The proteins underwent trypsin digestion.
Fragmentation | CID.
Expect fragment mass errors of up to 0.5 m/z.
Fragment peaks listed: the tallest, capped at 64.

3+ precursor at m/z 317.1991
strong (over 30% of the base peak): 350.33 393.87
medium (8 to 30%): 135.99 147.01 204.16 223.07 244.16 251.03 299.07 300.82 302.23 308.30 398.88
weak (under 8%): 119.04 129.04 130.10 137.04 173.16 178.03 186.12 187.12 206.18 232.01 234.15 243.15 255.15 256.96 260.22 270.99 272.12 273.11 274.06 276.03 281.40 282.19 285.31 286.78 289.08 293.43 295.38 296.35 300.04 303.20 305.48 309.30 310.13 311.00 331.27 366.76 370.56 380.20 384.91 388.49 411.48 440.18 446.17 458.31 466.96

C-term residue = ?
Lysine, i.e. K.

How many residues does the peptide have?
The peptide has 8 residues.

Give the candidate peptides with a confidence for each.
YSVLRALK
Estimated probability: 98%

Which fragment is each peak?
129.04 [y1-H2O]; 135.99 [Imm-Y]; 147.01 [y1]; 223.07 [a2 or b4-H2O²⁺]; 244.16 [y4²⁺]; 251.03 [b2]; 300.82 [y5²⁺]; 350.33 [y6²⁺]; 393.87 [y7²⁺]

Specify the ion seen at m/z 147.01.
It is y1 at m/z 147.01: the last residue (K), charge 1+.

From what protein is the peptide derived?
GTPase Der (der, P50743), residues 246 to 253.

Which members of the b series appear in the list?
b2.

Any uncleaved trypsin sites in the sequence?
1, C-terminal to R5.